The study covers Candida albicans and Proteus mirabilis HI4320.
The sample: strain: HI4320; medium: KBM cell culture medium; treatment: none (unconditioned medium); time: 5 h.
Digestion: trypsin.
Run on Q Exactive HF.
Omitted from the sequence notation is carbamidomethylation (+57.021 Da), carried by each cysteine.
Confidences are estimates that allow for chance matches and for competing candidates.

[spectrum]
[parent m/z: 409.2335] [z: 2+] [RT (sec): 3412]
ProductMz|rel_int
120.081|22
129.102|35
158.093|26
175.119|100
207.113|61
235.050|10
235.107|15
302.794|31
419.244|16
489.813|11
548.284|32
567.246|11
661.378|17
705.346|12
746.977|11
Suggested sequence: GVIELMR
Confidence: 99%
Modifications: none | Chemical formula: C35H64N10O10S | Calculated mass: 816.4528 Da | Bonds covered: 4 of 6 | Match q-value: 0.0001
Annotation: 175.119 (y1), 419.244 (y3), 548.284 (y4), 661.378 (y5), 158.093 (y1-NH3), 129.102 (a2)